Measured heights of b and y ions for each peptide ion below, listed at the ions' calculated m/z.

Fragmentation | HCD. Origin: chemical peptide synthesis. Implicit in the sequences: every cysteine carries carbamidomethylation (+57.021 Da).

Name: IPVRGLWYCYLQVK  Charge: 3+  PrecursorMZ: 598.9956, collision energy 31
[147.113,9.0] = y1
[211.144,3.0] = b2
[246.181,12.0] = y2
[262.171,1.0] = b5 2+
[325.697,2.0] = y5 2+
[374.240,10.0] = y3
[405.713,7.0] = y6 2+
[411.753,4.0] = b7 2+
[487.244,5.0] = y7 2+
[487.324,18.0] = y4
[493.285,3.0] = b8 2+
[523.335,9.0] = b5
[573.300,2.0] = b9 2+
[636.419,10.0] = b6
[650.387,31.0] = y5
[654.832,4.0] = b10 2+
[743.387,4.0] = y11 2+
[792.921,16.0] = y12 2+
[810.418,38.0] = y6
[822.498,18.0] = b7
[841.448,100.0] = y13 2+
[973.481,14.0] = y7
[985.562,6.0] = b8
[1145.592,1.0] = b9
[1159.560,1.0] = y8
[1308.656,3.0] = b10

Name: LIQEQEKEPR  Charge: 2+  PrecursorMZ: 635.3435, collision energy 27
[175.119,2.0] = y1
[227.175,19.0] = b2
[272.172,100.0] = y2
[355.234,13.0] = b3
[401.214,15.0] = y3
[458.230,3.0] = y7 2+
[484.277,5.0] = b4
[522.259,73.0] = y8 2+
[529.309,18.0] = y4
[578.801,28.0] = y9 2+
[612.335,3.0] = b5
[658.352,13.0] = y5
[741.378,10.0] = b6
[786.410,20.0] = y6
[869.473,6.0] = b7
[915.453,30.0] = y7
[998.515,51.0] = b8
[1043.512,46.0] = y8

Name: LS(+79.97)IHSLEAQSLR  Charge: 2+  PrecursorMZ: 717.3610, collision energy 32
[175.119,7.0] = y1
[288.203,2.0] = y2
[375.235,4.0] = y3
[503.294,5.0] = y4
[520.778,64.0] = y9 2+
[574.331,19.0] = y5
[577.320,4.0] = y10 2+
[703.373,30.0] = y6
[816.457,36.0] = y7
[903.489,100.0] = y8
[1040.548,25.0] = y9

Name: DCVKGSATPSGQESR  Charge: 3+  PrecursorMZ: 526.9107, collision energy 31
[175.119,2.0] = y1
[262.151,10.0] = y2
[276.065,15.0] = b2
[359.663,2.0] = b7 2+
[375.133,6.0] = b3
[380.683,100.0] = y7 2+
[391.194,7.0] = y3
[410.187,4.0] = b8 2+
[431.207,4.0] = y8 2+
[503.228,2.0] = b4
[519.252,6.0] = y4
[560.250,2.0] = b5
[576.274,34.0] = y5
[602.799,3.0] = y12 2+
[647.282,5.0] = b6
[652.334,1.0] = y13 2+
[663.306,55.0] = y6
[718.319,24.0] = b7
[760.358,71.0] = y7
[819.367,17.0] = b8

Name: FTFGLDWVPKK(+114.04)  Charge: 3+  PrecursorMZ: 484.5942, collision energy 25
[243.655,7.0] = y3 2+
[249.123,23.0] = b2
[261.156,5.0] = y1
[386.229,2.0] = y5 2+
[389.251,3.0] = y2
[453.213,2.0] = b4
[486.303,100.0] = y3
[500.285,3.0] = y7 2+
[585.372,17.0] = y4
[602.330,20.0] = y9 2+
[681.324,10.0] = b6
[771.451,12.0] = y5
[867.404,12.0] = b7
[886.478,14.0] = y6
[1056.584,4.0] = y8

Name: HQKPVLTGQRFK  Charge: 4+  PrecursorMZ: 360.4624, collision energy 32
[147.113,11.0] = y1
[197.614,1.0] = b3 2+
[246.140,20.0] = b4 2+
[266.125,60.0] = b2
[294.181,16.0] = y2
[295.674,6.0] = b5 2+
[318.185,16.0] = y5 2+
[349.210,4.0] = y9 3+
[352.216,4.0] = b6 2+
[368.709,40.0] = y6 2+
[382.556,3.0] = b10 3+
[394.220,25.0] = b3
[425.251,15.0] = y7 2+
[450.282,9.0] = y3
[474.785,5.0] = y8 2+
[523.311,3.0] = y9 2+
[578.341,13.0] = y4
[635.362,79.0] = y5
[736.410,100.0] = y6
[849.494,26.0] = y7
[948.562,5.0] = y8

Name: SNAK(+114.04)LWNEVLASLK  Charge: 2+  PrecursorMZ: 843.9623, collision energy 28
[147.113,9.0] = y1
[202.082,11.0] = b2
[260.197,8.0] = y2
[273.119,7.0] = b3
[347.229,18.0] = y3
[418.266,18.0] = y4
[515.257,24.0] = b4
[531.350,12.0] = y5
[628.341,30.0] = b5
[630.419,7.0] = y6
[707.906,30.0] = y11 2+
[743.425,36.0] = y12 2+
[759.461,10.0] = y7
[814.421,12.0] = b6
[873.504,32.0] = y8
[928.464,4.0] = b7
[1057.506,4.0] = b8
[1059.583,100.0] = y9
[1172.667,77.0] = y10
[1269.659,7.0] = b10
[1340.696,9.0] = b11
[1414.805,9.0] = y11

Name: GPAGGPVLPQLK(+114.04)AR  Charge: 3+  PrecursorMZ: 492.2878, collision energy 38
[155.081,16.0] = b2
[175.119,8.0] = y1
[226.119,21.0] = b3
[246.156,7.0] = y2
[283.140,9.0] = b4
[340.162,13.0] = b5
[413.748,22.0] = y6 2+
[437.214,7.0] = b6
[488.294,21.0] = y3
[536.283,24.0] = b7
[601.378,42.0] = y4
[649.367,9.0] = b8
[729.437,32.0] = y5
[826.489,100.0] = y6
[939.573,8.0] = y7
[1038.642,1.0] = y8

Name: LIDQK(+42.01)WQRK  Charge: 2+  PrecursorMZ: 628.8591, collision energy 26
[147.113,15.0] = y1
[227.175,25.0] = b2
[303.214,14.0] = y2
[342.202,5.0] = b3
[431.272,8.0] = y3
[458.262,65.0] = y6 2+
[515.775,100.0] = y7 2+
[572.317,36.0] = y8 2+
[617.352,29.0] = y4
[640.366,7.0] = b5
[787.457,23.0] = y5
[915.516,18.0] = y6
[1030.543,93.0] = y7